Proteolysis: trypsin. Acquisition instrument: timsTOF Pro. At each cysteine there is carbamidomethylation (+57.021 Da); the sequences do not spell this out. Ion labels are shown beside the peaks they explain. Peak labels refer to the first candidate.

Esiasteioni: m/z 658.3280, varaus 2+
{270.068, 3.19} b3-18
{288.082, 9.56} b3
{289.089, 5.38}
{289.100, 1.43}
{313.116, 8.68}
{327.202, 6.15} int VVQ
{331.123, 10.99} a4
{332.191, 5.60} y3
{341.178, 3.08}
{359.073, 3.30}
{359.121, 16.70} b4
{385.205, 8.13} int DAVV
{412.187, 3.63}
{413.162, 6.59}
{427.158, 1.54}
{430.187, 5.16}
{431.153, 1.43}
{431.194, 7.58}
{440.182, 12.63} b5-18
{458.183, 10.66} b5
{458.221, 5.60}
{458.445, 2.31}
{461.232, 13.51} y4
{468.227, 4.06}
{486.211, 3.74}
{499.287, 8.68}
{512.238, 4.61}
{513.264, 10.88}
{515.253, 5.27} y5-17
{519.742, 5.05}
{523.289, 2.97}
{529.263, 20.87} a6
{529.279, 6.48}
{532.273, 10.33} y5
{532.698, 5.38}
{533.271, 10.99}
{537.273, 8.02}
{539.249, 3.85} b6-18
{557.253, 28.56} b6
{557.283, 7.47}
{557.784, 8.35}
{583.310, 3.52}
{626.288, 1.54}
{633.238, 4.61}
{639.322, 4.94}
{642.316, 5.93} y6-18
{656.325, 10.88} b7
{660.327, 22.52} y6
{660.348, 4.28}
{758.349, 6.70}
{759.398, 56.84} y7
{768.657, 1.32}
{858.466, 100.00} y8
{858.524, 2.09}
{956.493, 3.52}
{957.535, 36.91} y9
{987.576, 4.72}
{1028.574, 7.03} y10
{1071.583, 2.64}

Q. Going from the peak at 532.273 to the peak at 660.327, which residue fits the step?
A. Delta = 128.054; match: glutamine (Q) (residue mass 128.059).

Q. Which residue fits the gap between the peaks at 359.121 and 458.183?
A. With a residue mass of 99.068, valine (V) matches the gap of 99.062.

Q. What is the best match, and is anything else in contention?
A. N[Deamidated]GDAVVVQAENAK
How sure: firm
Could also be: none in contention